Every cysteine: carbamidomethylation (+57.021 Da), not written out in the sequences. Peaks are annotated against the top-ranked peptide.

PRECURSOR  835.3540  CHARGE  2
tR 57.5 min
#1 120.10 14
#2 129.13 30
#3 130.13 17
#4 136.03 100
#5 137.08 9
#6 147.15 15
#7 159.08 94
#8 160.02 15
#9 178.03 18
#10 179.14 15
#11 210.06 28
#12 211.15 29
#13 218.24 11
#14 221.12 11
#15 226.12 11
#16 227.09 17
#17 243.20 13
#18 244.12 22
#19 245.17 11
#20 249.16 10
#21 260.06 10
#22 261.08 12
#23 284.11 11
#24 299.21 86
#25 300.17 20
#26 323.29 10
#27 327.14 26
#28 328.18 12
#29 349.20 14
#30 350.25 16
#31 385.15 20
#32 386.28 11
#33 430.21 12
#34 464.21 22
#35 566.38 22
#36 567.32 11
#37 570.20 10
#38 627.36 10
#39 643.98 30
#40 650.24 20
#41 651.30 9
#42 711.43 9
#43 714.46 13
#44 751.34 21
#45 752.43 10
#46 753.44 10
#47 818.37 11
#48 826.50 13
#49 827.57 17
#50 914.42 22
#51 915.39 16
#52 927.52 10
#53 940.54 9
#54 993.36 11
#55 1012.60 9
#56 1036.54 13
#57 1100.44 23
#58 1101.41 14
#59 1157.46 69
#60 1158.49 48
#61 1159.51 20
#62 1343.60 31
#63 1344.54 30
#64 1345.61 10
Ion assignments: imm W (159.08), a(2) (299.21), y(10) (1157.46), y(10) isotope (1158.49), y(11) (1343.60), y(1)-H2O (129.13), y(11) isotope (1344.54), b(2) (327.14), y(9) (1100.44), y(4) (464.21), y(7) (914.42), y(6) (751.34), y(5) (650.24), y(7) isotope (915.39), y(1) (147.15), y(3) (349.20), y(9) isotope (1101.41), precursor-H2O^2 (826.50), y(2) (218.24), b(4) (570.20), b(5) (627.36), y(6) isotope (752.43), y(5) isotope (651.30)
Interpretation: YYWGGQ[Deamidated]YTWDMAK
Match probability: 0.95
Other contenders: none found
Modified residues: deamidation on Q6; Theoretical neutral mass: 1668.6919 Da; Precursor error: +0.9 ppm; Matched intensity: 49%; Bonds covered: 11 of 12; Neutral mass: 1668.693 Da; Order not fixed by the main ion series: none

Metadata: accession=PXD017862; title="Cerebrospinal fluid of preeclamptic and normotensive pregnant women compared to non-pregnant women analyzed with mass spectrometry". Source species: Homo sapiens. Conditions of this sample: material: cerebrospinal fluid; clinical group: non-pregnant. Digestion: trypsin. Note that the data were acquired on Orbitrap Fusion Lumos with HCD fragmentation. MS2 resolution: low (0.5 m/z tolerance).